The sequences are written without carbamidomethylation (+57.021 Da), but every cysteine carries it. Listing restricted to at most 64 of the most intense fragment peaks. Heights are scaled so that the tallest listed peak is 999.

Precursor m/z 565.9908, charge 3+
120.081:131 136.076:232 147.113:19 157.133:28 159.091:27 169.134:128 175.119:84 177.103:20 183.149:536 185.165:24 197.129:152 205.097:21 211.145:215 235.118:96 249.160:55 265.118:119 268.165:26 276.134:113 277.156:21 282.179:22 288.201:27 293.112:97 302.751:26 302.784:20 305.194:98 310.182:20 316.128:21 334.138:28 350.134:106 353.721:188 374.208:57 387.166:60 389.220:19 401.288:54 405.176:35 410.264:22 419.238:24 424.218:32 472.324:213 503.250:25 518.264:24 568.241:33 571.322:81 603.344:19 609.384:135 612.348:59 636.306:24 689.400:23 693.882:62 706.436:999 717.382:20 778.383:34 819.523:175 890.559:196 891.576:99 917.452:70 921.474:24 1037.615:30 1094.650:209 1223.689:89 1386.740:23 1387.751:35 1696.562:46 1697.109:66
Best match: VPIYEGFALPHAILR
Reliability: 99%
Mods: none; Elemental formula: C82H126N20O19; Protein's organism: Drosophila melanogaster; Specificity: one end was not made by the enzyme
Peak labels:
y1	175.119
y2	288.201
y3	401.288
y4	472.324
y5	609.384
y5^2+	305.194
y6	706.436
y6^2+	353.721
y7	819.523
y7^2+	410.264
y8	890.559
y9	1037.615
y10	1094.650
y11	1223.689
y11^2+	612.348
y12	1386.740
y12^2+	693.882
b2	197.129
y6-17	689.400
y11-18^2+	603.344
a2	169.134
GF-28 internal	177.103
PI-28 internal	183.149
GF internal	205.097
PI internal	211.145
PH internal	235.118
IY-28 internal	249.160
YE-28 internal	265.118
GFA internal	276.134
IY internal	277.156
ALP internal	282.179
YE internal	293.112
EGF-18 internal	316.128
EGF internal	334.138
YEG internal	350.134
PIY internal	374.208
GFAL internal	389.220
EGFA internal	405.176
ALPH internal	419.238
PIYE internal	503.250
imm(F)	120.081
imm(Y)	136.076
y12 iso1	1387.751

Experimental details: Origin (species): Drosophila melanogaster. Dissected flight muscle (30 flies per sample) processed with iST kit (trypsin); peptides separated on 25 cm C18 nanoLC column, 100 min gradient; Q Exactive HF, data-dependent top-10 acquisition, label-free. Sample details: material: flight muscle. The proteins underwent trypsin digestion. Fragmentation by HCD; spectra measured on Q Exactive HF.